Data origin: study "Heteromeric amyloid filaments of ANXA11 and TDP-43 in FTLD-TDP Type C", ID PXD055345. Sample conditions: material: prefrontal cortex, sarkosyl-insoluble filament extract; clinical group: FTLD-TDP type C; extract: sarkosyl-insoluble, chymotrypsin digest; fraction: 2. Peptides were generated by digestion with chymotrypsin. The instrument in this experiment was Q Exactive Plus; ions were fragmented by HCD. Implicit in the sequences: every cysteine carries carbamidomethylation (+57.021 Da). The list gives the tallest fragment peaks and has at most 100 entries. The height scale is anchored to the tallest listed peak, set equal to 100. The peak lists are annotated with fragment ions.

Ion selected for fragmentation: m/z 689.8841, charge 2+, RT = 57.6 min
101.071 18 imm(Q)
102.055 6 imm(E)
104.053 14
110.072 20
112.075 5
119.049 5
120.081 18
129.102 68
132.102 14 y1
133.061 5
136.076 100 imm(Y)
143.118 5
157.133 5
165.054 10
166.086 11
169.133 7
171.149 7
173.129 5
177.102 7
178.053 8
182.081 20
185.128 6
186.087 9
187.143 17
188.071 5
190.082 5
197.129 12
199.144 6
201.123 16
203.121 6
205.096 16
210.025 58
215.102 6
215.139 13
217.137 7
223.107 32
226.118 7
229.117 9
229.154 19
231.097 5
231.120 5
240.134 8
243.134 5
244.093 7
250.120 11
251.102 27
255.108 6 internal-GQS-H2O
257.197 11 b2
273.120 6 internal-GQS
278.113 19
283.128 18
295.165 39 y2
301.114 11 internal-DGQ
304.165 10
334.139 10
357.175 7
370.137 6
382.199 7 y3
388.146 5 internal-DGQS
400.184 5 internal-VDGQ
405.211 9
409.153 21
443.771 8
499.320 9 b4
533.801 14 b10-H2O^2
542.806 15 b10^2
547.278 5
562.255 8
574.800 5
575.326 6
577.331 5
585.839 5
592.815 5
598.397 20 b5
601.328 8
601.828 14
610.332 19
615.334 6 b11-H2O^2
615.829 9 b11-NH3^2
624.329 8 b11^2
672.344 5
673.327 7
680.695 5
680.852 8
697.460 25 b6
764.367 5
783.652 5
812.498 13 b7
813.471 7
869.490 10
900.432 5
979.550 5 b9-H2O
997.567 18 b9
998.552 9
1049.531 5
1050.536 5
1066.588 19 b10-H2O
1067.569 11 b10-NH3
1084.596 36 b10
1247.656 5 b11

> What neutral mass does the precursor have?
1377.754 Da. Working: subtract the proton mass 1.00728 from the m/z, then multiply by 2.

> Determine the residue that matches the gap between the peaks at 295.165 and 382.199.
The difference is 87.034, which corresponds to serine (S), residue mass 87.032.

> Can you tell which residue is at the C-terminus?
It is leucine or isoleucine (L/I).

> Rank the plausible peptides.
KKEIVVDGQSYL (confidence 99%)

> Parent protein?
Arf-GAP with GTPase, ANK repeat and PH domain-containing protein 1 (AGAP1, Q9UPQ3), residues 108 to 119; it is shared, with other genes numbering 1.

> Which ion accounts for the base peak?
The signal at m/z 136.076 corresponds to imm(Y), namely the immonium ion of tyrosine.

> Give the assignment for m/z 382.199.
m/z: 382.199 | Ion: y3 | Description: the last 3 residues (SYL), charge 1+